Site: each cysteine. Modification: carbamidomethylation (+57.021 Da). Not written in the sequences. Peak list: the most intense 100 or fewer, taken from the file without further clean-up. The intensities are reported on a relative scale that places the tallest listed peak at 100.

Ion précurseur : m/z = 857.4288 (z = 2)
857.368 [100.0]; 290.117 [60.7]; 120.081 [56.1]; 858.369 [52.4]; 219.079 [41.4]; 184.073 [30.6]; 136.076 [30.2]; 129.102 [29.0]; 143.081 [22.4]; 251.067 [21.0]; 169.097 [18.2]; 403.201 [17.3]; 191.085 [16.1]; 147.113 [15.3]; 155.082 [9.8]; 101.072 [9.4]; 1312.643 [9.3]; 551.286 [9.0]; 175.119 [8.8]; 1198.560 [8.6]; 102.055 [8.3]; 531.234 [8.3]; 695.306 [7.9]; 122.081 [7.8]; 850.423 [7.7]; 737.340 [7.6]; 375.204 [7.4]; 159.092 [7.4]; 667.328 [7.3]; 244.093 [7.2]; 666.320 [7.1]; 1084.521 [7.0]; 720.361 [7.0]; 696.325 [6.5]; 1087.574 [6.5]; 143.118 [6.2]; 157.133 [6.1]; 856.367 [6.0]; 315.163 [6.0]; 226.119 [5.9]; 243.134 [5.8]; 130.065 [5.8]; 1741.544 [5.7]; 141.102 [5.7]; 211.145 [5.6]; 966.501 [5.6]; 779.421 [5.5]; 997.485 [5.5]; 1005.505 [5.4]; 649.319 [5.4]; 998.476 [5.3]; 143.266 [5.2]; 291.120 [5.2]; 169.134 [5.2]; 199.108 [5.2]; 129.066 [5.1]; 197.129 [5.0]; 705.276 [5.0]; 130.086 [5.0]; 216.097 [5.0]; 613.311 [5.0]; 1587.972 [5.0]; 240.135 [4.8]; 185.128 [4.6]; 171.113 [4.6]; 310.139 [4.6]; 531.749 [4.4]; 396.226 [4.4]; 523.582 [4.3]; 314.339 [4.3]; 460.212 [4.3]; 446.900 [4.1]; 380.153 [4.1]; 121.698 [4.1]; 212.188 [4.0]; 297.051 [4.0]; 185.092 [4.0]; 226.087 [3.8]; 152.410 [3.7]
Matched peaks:
* 101.07 = Imm-Q
* 102.06 = Imm-E
* 120.08 = Imm-F
* 129.10 = y1-H2O
* 130.09 = y1-NH3
* 147.11 = y1
* 191.09 = a2
* 219.08 = b2
* 290.12 = b3
* 291.12 = b3 isotope
* 315.16 = internal LNS
* 375.20 = a4
* 403.20 = b4
* 551.29 = y4
* 613.31 = b6-NH3
* 666.32 = y5
* 737.34 = y6
* 850.42 = y7
* 997.49 = y8
* 1084.52 = y9
* 1198.56 = y10
Peptide: SMAILNSFIADQFEK
Assignment confidence: very high, 99%
Intensity explained: 37%
Bonds covered: 11 of 14
Precursor neutral mass: 1712.843 Da
Residues whose order the peaks leave open: S1-M2, Q12-E14

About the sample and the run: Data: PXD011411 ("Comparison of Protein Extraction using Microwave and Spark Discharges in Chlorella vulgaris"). The sample under study is from Chlorella vulgaris. Sample conditions: material: whole cells; treatment: spark discharge; extract: pellet; time: directly processed. The digesting enzyme was trypsin. For these measurements the instrument was Q Exactive and fragmentation was done by HCD.